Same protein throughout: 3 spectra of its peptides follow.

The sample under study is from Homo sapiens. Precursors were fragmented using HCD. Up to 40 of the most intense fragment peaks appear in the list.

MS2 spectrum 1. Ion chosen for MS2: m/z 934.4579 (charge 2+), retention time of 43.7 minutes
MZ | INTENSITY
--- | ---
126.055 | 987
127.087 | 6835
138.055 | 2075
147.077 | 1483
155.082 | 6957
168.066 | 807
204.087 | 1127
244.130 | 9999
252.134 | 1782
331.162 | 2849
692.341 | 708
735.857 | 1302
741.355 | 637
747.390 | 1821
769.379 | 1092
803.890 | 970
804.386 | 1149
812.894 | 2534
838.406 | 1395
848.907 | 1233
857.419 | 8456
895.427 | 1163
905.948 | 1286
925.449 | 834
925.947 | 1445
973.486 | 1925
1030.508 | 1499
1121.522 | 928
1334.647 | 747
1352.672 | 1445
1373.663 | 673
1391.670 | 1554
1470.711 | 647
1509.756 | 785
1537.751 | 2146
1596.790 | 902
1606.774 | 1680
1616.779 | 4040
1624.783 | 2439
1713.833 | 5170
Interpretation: GPPPQGGRPQ[+0.9840]GPPQGQSPQ
ID confidence: 99%
Marked peaks: 147.077 [y1], 244.130 [y2], 331.162 [y3], 741.355 [y7], 838.406 [y8], 895.427 [y9], 1121.522 [y11], 1334.647 [y13], 1391.670 [y14], 1616.779 [y16], 1713.833 [y17], 857.419 [y17^2], 905.948 [y18^2], 155.082 [b2], 252.134 [b3], 747.390 [b8], 973.486 [b10], 1030.508 [b11], 1352.672 [b14], 1537.751 [b16], 769.379 [b16^2], 1624.783 [b17], 812.894 [b17^2], 1373.663 [y14-H2O], 848.907 [y17-NH3^2], 1606.774 [b17-H2O], 803.890 [b17-H2O^2], 804.386 [b17-NH3^2], 127.087 [a2], 1509.756 [a16], 1596.790 [a17], 925.449 [prec-H2O^2], 925.947 [prec-NH3^2]

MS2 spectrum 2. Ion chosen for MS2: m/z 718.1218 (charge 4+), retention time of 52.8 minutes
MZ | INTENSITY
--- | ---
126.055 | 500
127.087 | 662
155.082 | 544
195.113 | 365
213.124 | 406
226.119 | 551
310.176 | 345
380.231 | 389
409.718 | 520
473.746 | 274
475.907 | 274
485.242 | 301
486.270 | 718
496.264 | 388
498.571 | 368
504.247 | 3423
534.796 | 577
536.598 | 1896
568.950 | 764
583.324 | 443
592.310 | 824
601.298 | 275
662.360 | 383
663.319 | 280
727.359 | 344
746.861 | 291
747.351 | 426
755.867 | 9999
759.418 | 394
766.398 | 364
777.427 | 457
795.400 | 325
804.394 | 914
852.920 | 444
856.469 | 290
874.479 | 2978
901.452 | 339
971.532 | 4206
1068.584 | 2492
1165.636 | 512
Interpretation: GRPQGPPQQGGHQQGPPPPPPGKPQGPPP
ID confidence: 99%
Marked peaks: 213.124 [y2], 310.176 [y3], 592.310 [y6], 777.427 [y8], 874.479 [y9], 971.532 [y10], 486.270 [y10^2], 1068.584 [y11], 534.796 [y11^2], 1165.636 [y12], 583.324 [y12^2], 496.264 [b5], 409.718 [b8^2], 473.746 [b9^2], 727.359 [b14^2], 485.242 [b14^3], 755.867 [b15^2], 504.247 [b15^3], 804.394 [b16^2], 536.598 [b16^3], 852.920 [b17^2], 568.950 [b17^3], 901.452 [b18^2], 601.298 [b18^3], 195.113 [y2-H2O], 746.861 [b15-H2O^2], 747.351 [b15-NH3^2], 127.087 [int. GP-CO], 155.082 [int. GP], 226.119 [int. PQ], 380.231 [int. PPGK]

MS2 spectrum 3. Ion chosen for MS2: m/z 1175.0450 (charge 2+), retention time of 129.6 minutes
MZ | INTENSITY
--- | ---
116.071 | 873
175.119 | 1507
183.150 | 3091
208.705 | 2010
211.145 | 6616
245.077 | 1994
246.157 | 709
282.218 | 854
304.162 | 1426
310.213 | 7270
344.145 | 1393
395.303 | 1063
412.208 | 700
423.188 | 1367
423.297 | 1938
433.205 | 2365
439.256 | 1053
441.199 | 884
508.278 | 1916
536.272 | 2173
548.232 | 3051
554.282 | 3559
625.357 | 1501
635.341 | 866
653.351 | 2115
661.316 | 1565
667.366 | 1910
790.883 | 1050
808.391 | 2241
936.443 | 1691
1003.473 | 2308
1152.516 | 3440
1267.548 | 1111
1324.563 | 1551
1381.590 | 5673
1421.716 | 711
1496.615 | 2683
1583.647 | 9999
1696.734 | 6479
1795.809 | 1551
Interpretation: EDVPLVISDGGDSEQFIDEER
ID confidence: 99%
Marked peaks: 175.119 [y1], 304.162 [y2], 433.205 [y3], 548.232 [y4], 661.316 [y5], 808.391 [y6], 936.443 [y7], 1152.516 [y9], 1267.548 [y10], 1324.563 [y11], 1381.590 [y12], 1496.615 [y13], 1583.647 [y14], 1696.734 [y15], 1795.809 [y16], 1003.473 [y18^2], 245.077 [b2], 344.145 [b3], 441.199 [b4], 554.282 [b5], 653.351 [b6], 423.188 [b4-H2O], 536.272 [b5-H2O], 635.341 [b6-H2O], 625.357 [a6], 183.150 [int. PL-CO], 211.145 [int. PL], 310.213 [int. VPL], 423.297 [int. PLVI]

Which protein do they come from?
Salivary acidic proline-rich phosphoprotein 1/2 (PRH1, P02810).

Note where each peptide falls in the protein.
EDVPLVISDGGDSEQFIDEER (26-46), GRPQGPPQQGGHQQGPPPPPPGKPQGPPP (123-151), GPPPQGGRPQGPPQGQSPQ (148-166).

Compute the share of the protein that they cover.
Coverage: 65 of 166 residues, 39%.